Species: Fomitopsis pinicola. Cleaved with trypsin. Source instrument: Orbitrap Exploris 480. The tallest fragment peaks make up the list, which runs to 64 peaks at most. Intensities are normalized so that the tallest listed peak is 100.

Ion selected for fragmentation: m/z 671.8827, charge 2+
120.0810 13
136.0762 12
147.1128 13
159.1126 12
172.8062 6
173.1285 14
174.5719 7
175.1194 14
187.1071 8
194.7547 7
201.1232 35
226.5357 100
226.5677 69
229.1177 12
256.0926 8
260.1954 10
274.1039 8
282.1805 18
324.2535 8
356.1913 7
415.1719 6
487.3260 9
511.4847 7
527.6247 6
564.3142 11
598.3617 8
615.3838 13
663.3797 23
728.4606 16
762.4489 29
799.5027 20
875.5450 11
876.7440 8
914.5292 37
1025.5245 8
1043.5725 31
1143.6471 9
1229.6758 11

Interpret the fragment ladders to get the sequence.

Precursor neutral mass is 1341.751 Da (m/z 671.8827, charge state 2+).

y ions read from the C-terminal end; the starting point is water plus a proton (19.018):
y1 147.1128: +128.0950 = K
y2 260.1954: +113.0826 = L/I
y4 487.3260: +227.1306 = possibly A + R, or L/I + N, or Q + V (order not shown)
y5 615.3838: +128.0578 = Q
y6 728.4606: +113.0768 = L/I
y7 799.5027: +71.0421 = A
y8 914.5292: +115.0265 = D
y9 1043.5725: +129.0433 = E
y11 1229.6758: +186.1033 = possibly S + V (order not shown)
Step from the last y ion to MH+: 113.08 = L/I

What the steps support is L{186.1033}EDALQ{227.1306}LK; they leave the rest open. Leu and Ile weigh the same, so both are written L.

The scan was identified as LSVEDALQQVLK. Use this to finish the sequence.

186.1033 = SV (calculated 186.100)
227.1306 = QV (calculated 227.127)
The peptide's calculated mass is 1341.750 Da.

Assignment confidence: 99%
Annotated peaks: {"147.1128": "y1", "173.1285": "a2", "201.1232": "b2", "260.1954": "y2", "282.1805": "b3-H2O", "356.1913": "int. QQV", "487.3260": "y4", "598.3617": "y5-NH3", "615.3838": "y5", "728.4606": "y6", "799.5027": "y7", "914.5292": "y8", "1043.5725": "y9", "1229.6758": "y11"}
Probably co-isolated: ASDLEAYGSNQIVVFLER, charge 3, m/z 671.01; its peaks: y1 175.1194, b3 274.1039, y4 564.3142, y5 663.3797, y6 762.4489